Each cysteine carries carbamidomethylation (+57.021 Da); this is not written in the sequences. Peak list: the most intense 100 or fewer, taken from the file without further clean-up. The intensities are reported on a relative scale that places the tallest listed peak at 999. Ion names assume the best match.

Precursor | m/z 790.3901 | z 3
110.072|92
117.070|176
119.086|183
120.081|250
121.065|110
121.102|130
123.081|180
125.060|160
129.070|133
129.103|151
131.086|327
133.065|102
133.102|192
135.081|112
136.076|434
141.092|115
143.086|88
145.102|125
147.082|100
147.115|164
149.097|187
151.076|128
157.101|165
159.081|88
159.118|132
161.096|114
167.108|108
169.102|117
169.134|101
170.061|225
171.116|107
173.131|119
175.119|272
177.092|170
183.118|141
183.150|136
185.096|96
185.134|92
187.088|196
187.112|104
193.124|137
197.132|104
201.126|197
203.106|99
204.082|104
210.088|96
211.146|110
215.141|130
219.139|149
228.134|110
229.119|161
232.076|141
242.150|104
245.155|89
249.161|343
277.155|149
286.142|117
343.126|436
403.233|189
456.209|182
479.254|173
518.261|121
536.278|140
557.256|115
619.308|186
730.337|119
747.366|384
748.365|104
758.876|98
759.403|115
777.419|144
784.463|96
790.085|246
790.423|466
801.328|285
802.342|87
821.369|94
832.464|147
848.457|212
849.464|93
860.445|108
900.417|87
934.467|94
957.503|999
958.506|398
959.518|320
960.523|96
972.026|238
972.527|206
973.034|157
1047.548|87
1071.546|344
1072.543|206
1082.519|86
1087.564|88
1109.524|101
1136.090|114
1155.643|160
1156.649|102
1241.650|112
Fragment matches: 175.12 y1+ +R | 403.23 y3+ +VE | 518.26 y4+ +D | 619.31 y5+ +T | 747.37 y6+ +Q | 860.45 y7+ +I | 957.50 y8+ +P | 479.25 y8++ | 1071.55 y9+ +N | 536.28 y9++ | 1241.65 y11+ +GL | 343.13 b3+ +(+42.01)-AND | 456.21 b4+ +I | 557.26 b5+ +T | 801.33 b7+ +DE | 730.34 y6-NH3+ | 210.09 b2-H2O+ | 286.14 internal LDG | 748.37 y6+ isotope | 958.51 y8+ isotope | 959.52 y8+ 2nd isotope | 960.52 y8+ 3rd isotope | 1072.54 y9+ isotope
Candidate: (+42.01)-ANDITDEVLDGLNPIQTDVER - probable, 90%
Modified residues: acetylation on the N-terminus; Chemical formula: C99H161N27O40; Calculated mass: 2368.1394 Da; Precursor error: +3.8 ppm; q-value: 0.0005; Protein match: Laminin subunit alpha-3 (LAMA3, Q16787); Residues: 2295-2315

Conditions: Source organism: Homo sapiens. Conditions of this sample: material: integrin adhesion complexes from keratinocytes; time: 72 h culture; extract: DTBP-crosslinked integrin adhesion complex isolation, in-gel trypsin digestion. The sample was digested using trypsin. Source instrument: Q Exactive HF.